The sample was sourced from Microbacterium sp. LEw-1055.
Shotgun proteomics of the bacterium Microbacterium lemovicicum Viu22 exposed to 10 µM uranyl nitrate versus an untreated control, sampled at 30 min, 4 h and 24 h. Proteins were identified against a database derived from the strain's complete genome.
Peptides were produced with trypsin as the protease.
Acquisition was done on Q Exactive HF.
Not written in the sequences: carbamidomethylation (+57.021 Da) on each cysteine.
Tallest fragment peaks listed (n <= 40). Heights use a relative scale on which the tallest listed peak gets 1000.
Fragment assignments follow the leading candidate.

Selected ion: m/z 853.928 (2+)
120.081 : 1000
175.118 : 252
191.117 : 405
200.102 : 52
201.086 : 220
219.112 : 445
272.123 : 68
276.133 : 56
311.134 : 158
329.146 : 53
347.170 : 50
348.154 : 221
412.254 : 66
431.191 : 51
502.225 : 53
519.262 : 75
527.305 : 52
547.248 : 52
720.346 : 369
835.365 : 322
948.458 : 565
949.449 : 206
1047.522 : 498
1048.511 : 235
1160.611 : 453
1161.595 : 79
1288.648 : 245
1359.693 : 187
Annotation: 120.081 -> imm(F), 175.118 -> y1, 191.117 -> a2, 200.102 -> int. AGA, 201.086 -> int. AE, 219.112 -> b2, 272.123 -> int. AEA, 329.146 -> int. AEAG, 348.154 -> b3, 519.262 -> y4, 547.248 -> b6, 720.346 -> y6, 835.365 -> y7, 948.458 -> y8, 1047.522 -> y9, 1160.611 -> y10, 1288.648 -> y12, 1359.693 -> y13
Call: FAEAGALVIDNSSAWR
Match confidence: 99%
Modified residues: none
Explained intensity: 85%
Bonds covered: 10 of 15